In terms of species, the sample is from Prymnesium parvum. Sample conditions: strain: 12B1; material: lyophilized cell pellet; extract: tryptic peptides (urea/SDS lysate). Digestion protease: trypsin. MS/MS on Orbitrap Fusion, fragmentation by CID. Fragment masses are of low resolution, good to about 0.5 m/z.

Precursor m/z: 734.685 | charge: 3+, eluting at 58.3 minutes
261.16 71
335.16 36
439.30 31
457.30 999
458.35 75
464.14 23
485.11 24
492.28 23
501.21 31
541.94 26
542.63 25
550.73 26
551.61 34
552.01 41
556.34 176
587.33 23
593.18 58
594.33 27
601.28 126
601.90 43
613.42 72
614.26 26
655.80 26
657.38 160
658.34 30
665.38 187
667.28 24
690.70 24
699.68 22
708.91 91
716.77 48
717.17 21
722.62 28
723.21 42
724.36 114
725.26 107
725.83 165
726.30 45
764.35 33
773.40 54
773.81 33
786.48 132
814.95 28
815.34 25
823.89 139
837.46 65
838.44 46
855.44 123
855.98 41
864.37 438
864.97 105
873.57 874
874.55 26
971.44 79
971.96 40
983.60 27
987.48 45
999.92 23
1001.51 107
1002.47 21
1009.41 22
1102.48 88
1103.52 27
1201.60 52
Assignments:
- 261.16: y3
- 457.30: y5
- 556.34: y6
- 657.38: y7
- 786.48: y8
- 1001.51: y10
- 501.21: y10++
- 550.73: y11++
- 987.48: b9
- 1102.48: b10
- 1201.60: b11
- 601.28: b11++
- 773.40: b14++
- 439.30: y5-H2O
- 855.44: y9-H2O
- 864.37: b16-H2O++
- 823.89: b15++ or y16++
- 873.57: y9 or b16++
- 458.35: y5 M+1
- 658.34: y7 M+1
- 1002.47: y10 M+1
- 1103.52: b10 M+1
Peptide: RSPSEDDSIDVQSETVPVGGK (prob. 99%)
PTMs: none
Theoretical neutral mass: 2201.0448 Da
Explained intensity: 65%
Cleavages seen: 8 of 20
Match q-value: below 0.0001
From protein: Uncharacterized protein (AB1Y20_006771, A0AB34J1B5)
Residues: 537-557
Precursor neutral mass: 2201.033 Da
Residues the ladder does not order: R1-I9, Q12-S13, P17-V18, G19-K21